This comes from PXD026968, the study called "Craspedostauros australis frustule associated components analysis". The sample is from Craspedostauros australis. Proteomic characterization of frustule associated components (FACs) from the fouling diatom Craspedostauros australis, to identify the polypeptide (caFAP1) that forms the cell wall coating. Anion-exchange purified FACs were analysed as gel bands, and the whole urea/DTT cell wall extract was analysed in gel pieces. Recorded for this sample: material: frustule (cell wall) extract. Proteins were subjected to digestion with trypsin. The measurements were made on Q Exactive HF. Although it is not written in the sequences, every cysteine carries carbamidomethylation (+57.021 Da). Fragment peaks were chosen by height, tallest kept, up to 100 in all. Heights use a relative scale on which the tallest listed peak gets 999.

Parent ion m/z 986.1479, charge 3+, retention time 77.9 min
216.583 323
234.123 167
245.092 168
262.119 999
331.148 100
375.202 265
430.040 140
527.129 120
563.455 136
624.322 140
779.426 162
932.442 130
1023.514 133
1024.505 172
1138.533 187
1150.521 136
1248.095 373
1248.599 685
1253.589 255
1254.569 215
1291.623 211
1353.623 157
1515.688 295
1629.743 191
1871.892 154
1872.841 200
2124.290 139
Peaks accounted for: 779.426 y6 | 1023.514 y8 +ED | 1138.533 y9 +D | 1253.589 y10 +D | 1515.688 y12 +YV | 1871.892 y15 +NEL | 1248.095 y21++ | 1291.623 y22++ +S | 262.119 b2 +FN | 375.202 b3 +L | 245.092 b2-NH3 | 234.123 a2 | 1248.599 y21++ 13C
Call: FNLSPVNEALNELYVDDEDYEALRK (90%)
Modified residues: none | Monoisotopic mass: 2955.4138 Da | Explained intensity: 64% | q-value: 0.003 | From protein: Uncharacterized protein (CAUS1442_LOCUS6084, A0A7R9WU60) | Organism: Craspedostauros australis | Observed mass: 2955.422 Da | Order not fixed by the main ion series: F1-N2, P5-L10, N11-L13, Y14-V15, E18-D19, Y20-K25